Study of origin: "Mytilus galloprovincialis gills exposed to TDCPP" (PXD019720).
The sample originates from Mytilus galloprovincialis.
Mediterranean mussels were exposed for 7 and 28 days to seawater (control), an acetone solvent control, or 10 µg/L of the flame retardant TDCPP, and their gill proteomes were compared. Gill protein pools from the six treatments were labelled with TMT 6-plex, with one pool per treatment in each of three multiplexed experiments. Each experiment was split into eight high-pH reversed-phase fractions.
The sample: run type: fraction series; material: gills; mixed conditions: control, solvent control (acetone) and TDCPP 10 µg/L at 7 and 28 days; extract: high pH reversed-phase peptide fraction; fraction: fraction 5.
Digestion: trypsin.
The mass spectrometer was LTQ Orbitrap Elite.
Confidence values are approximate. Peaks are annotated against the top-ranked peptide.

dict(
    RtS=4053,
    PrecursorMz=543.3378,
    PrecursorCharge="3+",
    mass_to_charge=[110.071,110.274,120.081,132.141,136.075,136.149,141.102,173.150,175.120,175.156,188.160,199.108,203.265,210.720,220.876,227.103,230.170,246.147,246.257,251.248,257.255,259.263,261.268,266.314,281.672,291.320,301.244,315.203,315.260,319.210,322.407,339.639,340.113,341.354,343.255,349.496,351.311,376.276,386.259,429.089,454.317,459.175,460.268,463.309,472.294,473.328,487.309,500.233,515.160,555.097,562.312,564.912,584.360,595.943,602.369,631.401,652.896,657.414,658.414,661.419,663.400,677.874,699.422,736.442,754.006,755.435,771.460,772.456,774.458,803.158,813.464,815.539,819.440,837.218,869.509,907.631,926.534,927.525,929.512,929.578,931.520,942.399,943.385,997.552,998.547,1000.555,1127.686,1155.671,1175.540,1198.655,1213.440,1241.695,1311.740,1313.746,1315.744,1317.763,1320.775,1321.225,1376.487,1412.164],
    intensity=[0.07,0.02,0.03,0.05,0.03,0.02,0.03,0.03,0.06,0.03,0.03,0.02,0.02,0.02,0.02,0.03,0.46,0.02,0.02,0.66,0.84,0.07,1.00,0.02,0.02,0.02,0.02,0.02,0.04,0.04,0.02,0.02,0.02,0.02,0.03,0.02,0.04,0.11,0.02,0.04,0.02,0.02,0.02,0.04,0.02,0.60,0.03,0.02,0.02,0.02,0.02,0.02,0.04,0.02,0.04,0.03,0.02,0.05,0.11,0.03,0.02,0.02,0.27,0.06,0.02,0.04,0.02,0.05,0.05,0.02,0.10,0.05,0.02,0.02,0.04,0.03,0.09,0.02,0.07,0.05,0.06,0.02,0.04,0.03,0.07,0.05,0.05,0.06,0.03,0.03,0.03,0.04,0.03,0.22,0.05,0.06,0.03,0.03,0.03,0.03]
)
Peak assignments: 230.170 (intact tag), 315.260 (a1), 343.255 (b1), 376.276 (y1), 473.328 (y2), 584.360 (y3-H2O), 602.369 (y3), 699.422 (y4), 813.464 (y5), 815.539 (b3), 929.578 (b4), 1127.686 (a6), 1155.671 (b6)
Proposed peptide: [+229.1629]-LK[+229.1629]DNPEPK[+229.1629]
Probability correct: 99%
Modified residues: a TMT 6/10/11-plex tag on the N-terminus, a TMT 6/10/11-plex tag on K2 and a TMT 6/10/11-plex tag on K8
Formula: C65[13C]12H129N14[15N]3O20
Monoisotopic mass: 1626.9913 Da
Error: +0.1 ppm
Share of listed intensity explained: 26%
Residues the ladder does not order: K2-D3